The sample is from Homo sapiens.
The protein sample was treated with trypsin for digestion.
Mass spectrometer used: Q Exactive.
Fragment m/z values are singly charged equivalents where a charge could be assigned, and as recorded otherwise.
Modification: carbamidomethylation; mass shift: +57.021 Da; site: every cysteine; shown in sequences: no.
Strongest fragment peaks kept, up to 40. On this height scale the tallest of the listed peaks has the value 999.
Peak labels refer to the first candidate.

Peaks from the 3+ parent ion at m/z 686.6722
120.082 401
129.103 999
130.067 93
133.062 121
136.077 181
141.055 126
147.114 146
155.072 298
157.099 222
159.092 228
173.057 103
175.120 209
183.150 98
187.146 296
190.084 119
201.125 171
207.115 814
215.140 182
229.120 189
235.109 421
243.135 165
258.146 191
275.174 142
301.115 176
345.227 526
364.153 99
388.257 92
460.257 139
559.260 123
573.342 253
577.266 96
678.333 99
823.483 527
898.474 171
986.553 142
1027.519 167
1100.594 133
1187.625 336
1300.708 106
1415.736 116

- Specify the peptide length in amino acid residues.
  Residue count: 18.

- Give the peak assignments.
  * 175.120 = y1+
* 345.227 = y3+
* 460.257 = y4+
* 573.342 = y5+
* 823.483 = y7+
* 986.553 = y8+
* 1100.594 = y9+
* 1187.625 = y10+
* 1300.708 = y11+
* 1415.736 = y12+
* 157.099 = b2+
* 129.103 = a2+
* 173.057 = internal DG
* 201.125 = internal LS
* 229.120 = internal DL
* 301.115 = internal DGQ
* 136.077 = immonium Y
* 159.092 = immonium W

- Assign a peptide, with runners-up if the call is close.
  GVDGQWDLSNYHLLDLGR
Confidence: almost certain, 99%
Other possibilities: n/a

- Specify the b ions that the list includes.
  b2.

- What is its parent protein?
  C-Jun-amino-terminal kinase-interacting protein 4 (SPAG9, O60271), residues 1028 to 1045.

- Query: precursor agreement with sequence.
  The theoretical value, m/z 686.6728, yields a relative error of -0.9 ppm.